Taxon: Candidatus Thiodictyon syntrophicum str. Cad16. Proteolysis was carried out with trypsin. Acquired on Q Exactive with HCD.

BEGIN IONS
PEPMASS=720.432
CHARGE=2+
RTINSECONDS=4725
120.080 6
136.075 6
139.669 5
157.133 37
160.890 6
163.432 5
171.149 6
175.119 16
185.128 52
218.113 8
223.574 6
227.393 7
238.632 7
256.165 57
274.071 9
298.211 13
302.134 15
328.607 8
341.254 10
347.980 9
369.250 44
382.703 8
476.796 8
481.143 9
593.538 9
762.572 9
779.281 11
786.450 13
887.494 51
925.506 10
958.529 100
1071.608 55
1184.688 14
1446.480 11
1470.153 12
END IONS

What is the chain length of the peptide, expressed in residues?
Residues: 14.

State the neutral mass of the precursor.
1438.849 Da; that is (m/z − 1.00728) times 2.

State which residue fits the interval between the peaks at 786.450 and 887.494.
The spacing of 101.044 matches threonine (T), whose residue mass is 101.048.

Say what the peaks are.
175.119 (y1), 786.450 (y7), 887.494 (y8), 958.529 (y9), 1071.608 (y10), 1184.688 (y11), 185.128 (b2), 256.165 (b3), 369.250 (b4), 157.133 (a2), 341.254 (a4), 298.211 (LAI internal)

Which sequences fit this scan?
ALAILATNEALALR
Match confidence: very strong

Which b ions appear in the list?
b2, b3 and b4.

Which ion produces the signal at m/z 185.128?
The ion b2 accounts for m/z 185.128: the first 2 residues (AL), charge 1+.

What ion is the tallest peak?
The ion y9 gives the peak at m/z 958.529; it corresponds to the last 9 residues (ATNEALALR), charge 1+.